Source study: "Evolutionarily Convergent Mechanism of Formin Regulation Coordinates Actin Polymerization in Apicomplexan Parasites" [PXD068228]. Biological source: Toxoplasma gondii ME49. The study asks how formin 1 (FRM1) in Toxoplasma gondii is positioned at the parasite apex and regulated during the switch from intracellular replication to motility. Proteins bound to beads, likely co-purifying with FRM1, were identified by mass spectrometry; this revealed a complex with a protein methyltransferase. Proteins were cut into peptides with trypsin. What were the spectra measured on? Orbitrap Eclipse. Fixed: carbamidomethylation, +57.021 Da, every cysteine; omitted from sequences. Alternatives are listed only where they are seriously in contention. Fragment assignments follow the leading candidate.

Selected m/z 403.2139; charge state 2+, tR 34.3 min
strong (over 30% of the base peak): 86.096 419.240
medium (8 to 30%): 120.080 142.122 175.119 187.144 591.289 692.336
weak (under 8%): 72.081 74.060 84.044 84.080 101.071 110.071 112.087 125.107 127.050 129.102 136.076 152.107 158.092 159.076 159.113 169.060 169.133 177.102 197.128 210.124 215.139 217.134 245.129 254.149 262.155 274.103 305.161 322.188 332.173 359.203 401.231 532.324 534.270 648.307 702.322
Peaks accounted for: 175.119 = y1, 322.188 = y2, 419.240 = y3, 534.270 = y4, 591.289 = y5, 692.336 = y6, 215.139 = b2, 158.092 = y1-NH3, 305.161 = y2-NH3, 401.231 = y3-H2O, 197.128 = b2-H2O, 254.149 = b3-H2O, 187.144 = a2, 159.076 = internal TG, 217.134 = internal PF-CO, 245.129 = internal PF, 274.103 = internal TGD, 74.060 = imm(T), 86.096 = imm(L/I), 112.087 = imm(R-NH3), 120.080 = imm(F)
Potential peptides:
#1 LTGDPFR (near certain, 99%)
Modifications: none
Molecular formula: C36H56N10O11
Monoisotopic mass: 804.4130 Da
Precursor mass error: +0.3 ppm
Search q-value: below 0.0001
Protein: RNA recognition motif-containing protein (TGME49_205180, A0A125YJ39)
Protein positions: 92-98
Neutral mass: 804.413 Da